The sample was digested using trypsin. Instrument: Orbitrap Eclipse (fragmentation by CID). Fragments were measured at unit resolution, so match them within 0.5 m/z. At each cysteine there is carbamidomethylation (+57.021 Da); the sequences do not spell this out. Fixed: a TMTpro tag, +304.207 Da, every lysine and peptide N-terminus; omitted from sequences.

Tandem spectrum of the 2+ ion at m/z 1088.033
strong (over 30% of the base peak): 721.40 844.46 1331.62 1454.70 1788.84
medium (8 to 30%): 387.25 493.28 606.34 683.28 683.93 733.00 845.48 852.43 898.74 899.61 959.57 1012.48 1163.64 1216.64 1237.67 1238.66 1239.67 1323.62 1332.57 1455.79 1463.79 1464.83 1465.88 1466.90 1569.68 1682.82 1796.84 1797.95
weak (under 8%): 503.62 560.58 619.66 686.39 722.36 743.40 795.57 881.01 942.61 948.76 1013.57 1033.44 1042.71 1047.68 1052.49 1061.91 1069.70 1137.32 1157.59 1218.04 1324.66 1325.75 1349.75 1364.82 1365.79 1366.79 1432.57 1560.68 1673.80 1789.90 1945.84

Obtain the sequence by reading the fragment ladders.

The precursor sits at m/z 1088.033 with charge 2+, so the neutral mass is 2174.051 Da.

Reading from the C-terminal end, the y series starts at water plus a proton (19.018):
y? 387.25: +368.23 = unidentified residues
y? 686.39: +299.14 = perhaps L/I + W (order unknown)
y? 743.40: +57.01 = G
y? 844.46: +101.06 = T
y? 959.57: +115.11 = D
y? 1163.64: +204.07 = perhaps F + G, or G + M(+15.99) (order unknown)
y? 1323.62: +159.98 = C(+57.02)
y? 1454.70: +131.08 = M
y? 1569.68: +114.98 = D
y? 1682.82: +113.14 = L/I
Gap between the last y ion and the whole peptide (MH+): 492.24 = perhaps G + M, or S + T, after taking off the terminal +304.21 (order unknown)

The b ions, taken from the N-terminus, build up from a proton (1.007):
b2 493.28: +492.27 = perhaps G + M, or S + T, after taking off the terminal +304.21 (order unknown)
b3 606.34: +113.06 = L/I
b4 721.40: +115.06 = D
b5 852.43: +131.03 = M
b6 1012.48: +160.05 = C(+57.02)
b7 1069.70: +57.22 = G
b8 1216.64: +146.94 = F
b9 1331.62: +114.98 = D
b10 1432.57: +100.95 = T
b? 1560.68: +128.11 = perhaps Q, or A + G (order unknown)
b? 1673.80: +113.12 = L/I
b? 1788.84: +115.04 = D
From the last b ion to the whole peptide (MH+, less water): 368.21 = unidentified residues

Across the two ladders, b 1560.68 to the complement of y 686.39: 71.00 = A

What the steps support is (492.27 Da)LDMCGFDTGALD(368.23 Da); they leave the rest open. L stands for leucine or isoleucine, which have the same mass.

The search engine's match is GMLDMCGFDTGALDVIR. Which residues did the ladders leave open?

- [TMTpro]-GM: calculated 492.269, observed 492.27
- VIR: calculated 368.254, observed 368.23
Whole peptide: calculated 2174.049 Da, measured 2174.051.

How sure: 99%
Fragment annotation:
387.25: y(3) +VIR
686.39: y(6) +ALD
743.40: y(7) +G
844.46: y(8) +T
959.57: y(9) +D
1163.64: y(11) +GF
1323.62: y(12) +C
1454.70: y(13) +M
1569.68: y(14) +D
1682.82: y(15) +L
493.28: b(2) +GM
606.34: b(3) +L
721.40: b(4) +D
852.43: b(5) +M
1012.48: b(6) +C
1069.70: b(7) +G
1216.64: b(8) +F
1331.62: b(9) +D
1432.57: b(10) +T
1560.68: b(12) +GA
1673.80: b(13) +L
1788.84: b(14) +D
942.61: y(9)-NH3
1796.84: y(16)-NH3
1052.49: b(7)-NH3
722.36: b(4)+i
845.48: y(8)+i
1013.57: b(6)+i
1324.66: y(12)+i
1332.57: b(9)+i
1455.79: y(13)+i
1789.90: b(14)+i
1797.95: y(16)-NH3+i